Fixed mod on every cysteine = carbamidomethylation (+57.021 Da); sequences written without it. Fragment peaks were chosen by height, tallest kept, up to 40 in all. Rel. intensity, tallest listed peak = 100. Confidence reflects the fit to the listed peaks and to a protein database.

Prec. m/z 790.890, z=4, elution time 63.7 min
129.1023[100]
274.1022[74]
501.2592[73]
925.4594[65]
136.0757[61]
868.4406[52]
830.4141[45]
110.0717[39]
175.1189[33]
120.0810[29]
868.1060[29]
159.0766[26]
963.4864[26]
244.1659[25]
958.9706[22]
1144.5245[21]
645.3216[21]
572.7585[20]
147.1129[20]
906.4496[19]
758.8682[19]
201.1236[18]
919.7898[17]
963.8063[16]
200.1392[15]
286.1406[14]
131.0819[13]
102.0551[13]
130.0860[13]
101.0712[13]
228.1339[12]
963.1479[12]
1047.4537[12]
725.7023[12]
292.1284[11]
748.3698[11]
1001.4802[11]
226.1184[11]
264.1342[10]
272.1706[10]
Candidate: TGDLGDINAEQLPGREHLNEPGTREGQTR, highly likely
Mods: none
Theoretical neutral mass: 3159.5293 Da
Intensity explained: 62%
Protein: Phospholipase A-2-activating protein (PLAA, Q9Y263)
Species: Homo sapiens
Observed mass: 3159.531 Da
Residues the ladder does not order: T1-G2, N8-E10, Q11-L12, P13-L18, N19-E20, P21-G26, Q27-T28
Fragment annotation:
imm(Q)	101.0712
imm(E)	102.0551
imm(H)	110.0717
a(2)	131.0819
b(2)	159.0766
y(1)	175.1189
int. IN-CO	200.1392
int. IN	228.1339
b(3)	274.1022
int. GDL	286.1406
y(9)(2+)	501.2592
y(17)(3+)	645.3216
y(19)(3+)	725.7023
y(22)(3+)	830.4141
y(23)(3+)	868.1060
y(23)(3+)+i	868.4406
y(24)(3+)	906.4496
b(26)(3+)	919.7898
y(25)(3+)	925.4594
b(18)(2+)	958.9706
y(26)(3+)	963.1479
y(26)(3+)+i	963.4864
y(27)(3+)	1001.4802

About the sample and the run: The sample was obtained from Homo sapiens. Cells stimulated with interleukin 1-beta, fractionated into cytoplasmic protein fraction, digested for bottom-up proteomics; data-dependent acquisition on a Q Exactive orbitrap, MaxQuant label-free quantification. Conditions of this sample: material: primary fibroblasts; treatment: interleukin 1-beta; extract: cytoplasmic fraction; method: Q Exactive, data-dependent, label-free. The proteins underwent trypsin digestion. The fragments were produced by HCD.